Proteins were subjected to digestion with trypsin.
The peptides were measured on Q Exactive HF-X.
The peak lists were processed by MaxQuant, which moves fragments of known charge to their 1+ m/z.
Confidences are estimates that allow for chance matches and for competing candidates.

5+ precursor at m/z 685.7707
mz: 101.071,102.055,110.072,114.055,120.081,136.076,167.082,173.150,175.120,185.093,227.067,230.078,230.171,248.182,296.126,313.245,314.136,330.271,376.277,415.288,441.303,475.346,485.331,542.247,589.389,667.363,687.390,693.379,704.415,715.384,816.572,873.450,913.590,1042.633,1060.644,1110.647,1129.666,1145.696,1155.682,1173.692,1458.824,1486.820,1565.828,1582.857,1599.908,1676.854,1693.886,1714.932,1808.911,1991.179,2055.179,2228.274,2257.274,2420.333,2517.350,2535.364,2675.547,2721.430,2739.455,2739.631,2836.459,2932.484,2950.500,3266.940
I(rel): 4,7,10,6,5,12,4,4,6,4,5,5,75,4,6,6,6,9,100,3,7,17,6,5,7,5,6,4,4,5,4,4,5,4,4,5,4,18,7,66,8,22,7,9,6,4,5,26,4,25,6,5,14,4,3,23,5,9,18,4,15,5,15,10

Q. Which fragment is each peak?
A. 101.07 Imm-Q | 102.06 Imm-E | 114.06 b1 | 136.08 Imm-Y | 167.08 internal PS-18 | 185.09 internal PS | 230.08 internal DN | 230.17 whole tag | 296.13 internal PSE-18 | 314.14 internal PSE | 376.28 y1 | 415.29 internal GK[TMT6plex] | 475.35 y2 | 542.25 internal PSELD | 589.39 y3 | 687.39 y4-17 | 693.38 internal GK[TMT6plex]YD | 704.42 y4 | 715.38 b4 | 816.57 internal K[TMT6plex]TK[TMT6plex] | 873.45 y6-17 | 1145.70 a6 | 1155.68 b6-18 | 1173.69 b6 | 1458.82 a9 | 1486.82 b9 | 1565.83 y10-17 | 1582.86 y10 | 1599.91 b10 | 1693.89 y11-17 | 1714.93 b11 | 1808.91 y12-17 | 2257.27 b14 | 2420.33 b15 | 2517.35 b16-18 | 2535.36 b16 | 2721.43 b18 | 2836.46 b19 | 2932.48 b20-18 | 2950.50 b20

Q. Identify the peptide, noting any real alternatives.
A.
- [Acetyl]-AEDK[TMT6plex]TK[TMT6plex]PSELDQGK[TMT6plex]YDADDNVK[TMT6plex] (very high)